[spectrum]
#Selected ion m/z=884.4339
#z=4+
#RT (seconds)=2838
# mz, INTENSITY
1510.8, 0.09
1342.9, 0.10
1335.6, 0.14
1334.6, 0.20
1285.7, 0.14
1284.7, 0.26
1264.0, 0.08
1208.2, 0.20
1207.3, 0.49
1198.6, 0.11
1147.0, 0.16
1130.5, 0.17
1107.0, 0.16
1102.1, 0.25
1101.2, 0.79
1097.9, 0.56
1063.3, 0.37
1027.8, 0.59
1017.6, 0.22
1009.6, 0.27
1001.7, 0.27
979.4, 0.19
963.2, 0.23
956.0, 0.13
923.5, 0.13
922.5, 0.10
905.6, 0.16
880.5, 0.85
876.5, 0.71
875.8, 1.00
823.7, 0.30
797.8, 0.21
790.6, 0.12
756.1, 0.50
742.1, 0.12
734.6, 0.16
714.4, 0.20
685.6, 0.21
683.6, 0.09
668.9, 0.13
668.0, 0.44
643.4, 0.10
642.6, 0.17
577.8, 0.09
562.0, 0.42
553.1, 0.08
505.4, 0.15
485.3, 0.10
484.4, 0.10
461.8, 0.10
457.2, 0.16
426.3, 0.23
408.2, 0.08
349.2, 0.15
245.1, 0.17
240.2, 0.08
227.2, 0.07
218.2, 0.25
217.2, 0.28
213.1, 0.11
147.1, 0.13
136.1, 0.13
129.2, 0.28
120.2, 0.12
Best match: PFSNSHNALKLRFPAEDEFPDLSAHNNHMAK - confident
Molecular formula: C156H232N46O47S
Precursor error: +4.7 ppm
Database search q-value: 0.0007
From protein: Creatine kinase B-type (CKB, P12277)
Species: Homo sapiens
Fragment matches: 120.2 is immonium F, 129.2 is y1-H2O, 147.1 is y1, 217.2 is a2, 227.2 is b2-H2O, 245.1 is b2, 349.2 is y3, 426.3 is y7^2, 461.8 is y8^2, 505.4 is y9^2 or a5, 553.1 is y10-H2O^2, 562.0 is y10^2, 668.0 is y12^2, 683.6 is b12^2, 685.6 is b18^3, 714.4 is y6, 734.6 is b19^3, 905.6 is b16^2, 922.5 is y8, 956.0 is y25^3, 963.2 is b17^2, 979.4 is b26^3, 1001.7 is y26^3, 1009.6 is y9, 1017.6 is b27^3, 1027.8 is b18^2, 1063.3 is b28^3, 1097.9 is y29^3, 1101.2 is b19^2, 1130.5 is b30^3, 1207.3 is b21^2, 1264.0 is b22^2, 1334.6 is y12, 1335.6 is y12 isotope, 1342.9 is b24^2

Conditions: The sample was taken from Homo sapiens. Sample details: strain: HEK; material: cell lysate; extract: GFP-Trap immunoprecipitation, on-bead trypsin/LysC digest; time: 2 days after transfection. The digesting enzyme was trypsin. Fragmentation was carried out by HCD, with Orbitrap Fusion as the instrument. Fragment m/z values are accurate only to about 0.5.